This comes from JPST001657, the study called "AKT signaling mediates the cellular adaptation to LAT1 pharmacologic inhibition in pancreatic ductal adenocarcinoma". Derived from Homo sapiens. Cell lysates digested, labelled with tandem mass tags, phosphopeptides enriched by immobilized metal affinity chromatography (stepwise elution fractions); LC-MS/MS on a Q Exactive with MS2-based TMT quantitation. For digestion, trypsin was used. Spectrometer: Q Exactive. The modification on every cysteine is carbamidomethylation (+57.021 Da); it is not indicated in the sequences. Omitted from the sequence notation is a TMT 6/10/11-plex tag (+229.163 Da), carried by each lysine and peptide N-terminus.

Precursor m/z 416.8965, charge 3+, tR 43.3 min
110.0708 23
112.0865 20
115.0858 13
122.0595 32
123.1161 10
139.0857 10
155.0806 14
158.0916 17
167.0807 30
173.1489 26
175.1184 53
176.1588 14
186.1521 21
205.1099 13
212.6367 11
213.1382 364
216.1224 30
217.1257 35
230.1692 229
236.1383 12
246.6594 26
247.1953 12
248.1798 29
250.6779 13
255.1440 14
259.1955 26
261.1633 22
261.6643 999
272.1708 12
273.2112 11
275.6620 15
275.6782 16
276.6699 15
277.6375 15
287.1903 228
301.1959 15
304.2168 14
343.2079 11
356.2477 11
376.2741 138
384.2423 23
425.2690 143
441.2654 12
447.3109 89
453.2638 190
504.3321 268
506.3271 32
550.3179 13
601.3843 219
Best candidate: GPS(ph)PPGAK - 0.99
PTMs: phosphorylation on S3
Chemical formula: C47[13C]8H92N11[15N]2O17P
Mass error: -0.3 ppm
Explained intensity: 40%
Backbone bonds with an ion: 6 of 7
Organism: Homo sapiens
Measured neutral mass: 1247.668 Da
Fragment assignments: y1 at 376.2741 | y2 at 447.3109 | y3 at 504.3321 | y4 at 601.3843 | y4++ at 301.1959 | b1 at 287.1903 | b2 at 384.2423 | b3-H3PO4 at 453.2638 | b4-H3PO4 at 550.3179 | a1 at 259.1955 | a2 at 356.2477 | tag ion at 230.1692